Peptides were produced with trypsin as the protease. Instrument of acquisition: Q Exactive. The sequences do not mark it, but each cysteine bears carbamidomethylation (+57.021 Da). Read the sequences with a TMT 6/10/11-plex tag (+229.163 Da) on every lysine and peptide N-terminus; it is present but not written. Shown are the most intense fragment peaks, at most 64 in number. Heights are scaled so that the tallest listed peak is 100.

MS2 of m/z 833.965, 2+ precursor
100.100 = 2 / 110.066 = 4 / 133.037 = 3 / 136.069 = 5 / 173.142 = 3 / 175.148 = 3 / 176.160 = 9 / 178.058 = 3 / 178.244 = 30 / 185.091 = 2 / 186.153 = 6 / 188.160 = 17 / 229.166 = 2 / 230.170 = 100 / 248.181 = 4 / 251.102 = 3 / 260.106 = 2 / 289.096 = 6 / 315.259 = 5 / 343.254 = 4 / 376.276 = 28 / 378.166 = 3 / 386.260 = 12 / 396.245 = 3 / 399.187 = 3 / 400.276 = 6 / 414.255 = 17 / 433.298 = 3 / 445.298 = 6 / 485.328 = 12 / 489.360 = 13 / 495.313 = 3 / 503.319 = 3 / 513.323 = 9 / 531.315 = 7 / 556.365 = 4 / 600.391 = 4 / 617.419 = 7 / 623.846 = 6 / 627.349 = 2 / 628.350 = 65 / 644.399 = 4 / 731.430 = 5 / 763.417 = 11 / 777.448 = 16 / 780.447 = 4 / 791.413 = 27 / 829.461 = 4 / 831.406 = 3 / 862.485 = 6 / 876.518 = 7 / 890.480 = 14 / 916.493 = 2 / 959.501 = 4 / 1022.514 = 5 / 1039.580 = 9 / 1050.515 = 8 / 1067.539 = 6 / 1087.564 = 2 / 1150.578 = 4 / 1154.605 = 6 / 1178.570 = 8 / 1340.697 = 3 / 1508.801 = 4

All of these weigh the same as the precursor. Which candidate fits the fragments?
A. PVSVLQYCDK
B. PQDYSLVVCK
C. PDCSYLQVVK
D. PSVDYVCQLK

Selected: D, PSVDYVCQLK. Match counts for b and y ions: 4 for A, 2 for B, 2 for C and 15 for D.

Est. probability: 0.99
Labelled peaks:
230.170	intact tag
628.350	b4
376.276	y1
791.413	b5
414.255	b2
777.448	y4
890.480	b6
489.360	y2
386.260	a2
485.328	a3
763.417	a5
1039.580	y6
513.323	b3
1050.515	b7
1178.570	b8
617.419	y3
876.518	y5
289.096	internal CQ
1154.605	y7
862.485	a6
1022.514	a7
1150.578	a8
600.391	y3-NH3
396.245	b2-H2O
1340.697	y9
495.313	b3-H2O
378.166	internal VDY
260.106	internal VC